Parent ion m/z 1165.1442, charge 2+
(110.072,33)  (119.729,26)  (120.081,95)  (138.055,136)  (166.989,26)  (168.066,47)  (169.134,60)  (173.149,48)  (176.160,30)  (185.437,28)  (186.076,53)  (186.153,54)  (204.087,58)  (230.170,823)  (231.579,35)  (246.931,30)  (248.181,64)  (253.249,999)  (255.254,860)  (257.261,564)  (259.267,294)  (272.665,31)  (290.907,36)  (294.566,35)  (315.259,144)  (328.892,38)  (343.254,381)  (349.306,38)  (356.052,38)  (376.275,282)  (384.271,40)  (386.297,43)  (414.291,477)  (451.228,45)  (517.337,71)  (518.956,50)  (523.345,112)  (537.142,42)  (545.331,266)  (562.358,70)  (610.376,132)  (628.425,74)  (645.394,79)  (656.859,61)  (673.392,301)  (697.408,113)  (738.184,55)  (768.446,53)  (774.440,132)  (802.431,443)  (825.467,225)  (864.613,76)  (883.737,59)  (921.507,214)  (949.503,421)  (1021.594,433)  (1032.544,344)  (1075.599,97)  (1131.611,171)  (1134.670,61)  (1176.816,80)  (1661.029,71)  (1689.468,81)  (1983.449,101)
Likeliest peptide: [TMT6plex]-LAMQEFM[Oxidation]VLPVGASSFK[TMT6plex] (prob. 0.99)
Molecular formula: C101[13C]8H175N21[15N]2O28S2
Error: +4.8 ppm
Organism: Pisum sativum
Precursor neutral mass: 2328.274 Da
Residues the ladder does not order: M7-V8, P10-V11
Assigned peaks:
- Imm-F, 120.081
- cleaved tag, 230.170
- a1+, 315.259
- b1+, 343.254
- y1+, 376.275
- a2+, 386.297
- b2+, 414.291
- a3+, 517.337
- y2+, 523.345
- b3+, 545.331
- y3+, 610.376
- a4+, 645.394
- b4+, 673.392
- y4+, 697.408
- y5+, 768.446
- a5+, 774.440
- b5+, 802.431
- y6+, 825.467
- a6+, 921.507
- b6+, 949.503
- y8+, 1021.594
- b7-CH4SO+, 1032.544
- b8-CH4SO+, 1131.611
- y9+, 1134.670

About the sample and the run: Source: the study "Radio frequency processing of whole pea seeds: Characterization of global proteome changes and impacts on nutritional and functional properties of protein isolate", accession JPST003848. In terms of species, the sample is from Lathyrus oleraceus subsp. oleraceus. Recorded for this sample: material: seed protein isolate. The protein sample was treated with trypsin for digestion. The instrument was Q Exactive.